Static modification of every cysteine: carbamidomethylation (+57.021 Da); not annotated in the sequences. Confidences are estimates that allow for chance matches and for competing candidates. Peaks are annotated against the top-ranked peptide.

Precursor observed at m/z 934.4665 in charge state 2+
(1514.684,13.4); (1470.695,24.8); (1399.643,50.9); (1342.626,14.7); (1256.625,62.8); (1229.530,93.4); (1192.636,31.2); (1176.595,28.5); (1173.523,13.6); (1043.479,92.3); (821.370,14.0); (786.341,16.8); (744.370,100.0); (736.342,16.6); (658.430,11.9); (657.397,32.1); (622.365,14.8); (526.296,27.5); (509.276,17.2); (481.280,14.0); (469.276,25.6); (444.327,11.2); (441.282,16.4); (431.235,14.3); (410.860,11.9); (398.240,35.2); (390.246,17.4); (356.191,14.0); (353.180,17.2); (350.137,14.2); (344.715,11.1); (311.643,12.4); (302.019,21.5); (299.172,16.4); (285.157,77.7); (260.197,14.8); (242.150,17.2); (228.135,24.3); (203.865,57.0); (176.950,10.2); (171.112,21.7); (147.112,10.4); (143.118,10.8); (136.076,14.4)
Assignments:
y6	744.370
y11	1229.530
y9	1043.479
b3	285.157
y13	1399.643
b4	398.240
b6	526.296
b5	469.276
y14	1470.695
NL internal	228.135
b2	171.112
LAG internal	242.150
b6-NH3	509.276
NLA internal	299.172
a5	441.282
b7-NH3	622.365
y12	1342.626
y3	431.235
NLAG internal	356.191
a2	143.118
y1	147.112
Candidate sequences: {"AVNLAGIGEPSDPSEHFK": "firm"}
Molecular formula: C82H126N22O28
Error: +3.9 ppm
Backbone bonds with an ion: 10 of 17
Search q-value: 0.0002
Organism: Homo sapiens

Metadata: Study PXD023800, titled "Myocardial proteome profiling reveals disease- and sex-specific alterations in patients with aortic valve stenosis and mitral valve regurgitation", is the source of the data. In terms of species, the sample is from Homo sapiens. Sample conditions: run type: pooled QC; method: Q Exactive HF-X, label-free data-dependent acquisition, unfractionated. Protein digestion was performed with trypsin. Precursor fragmentation: HCD.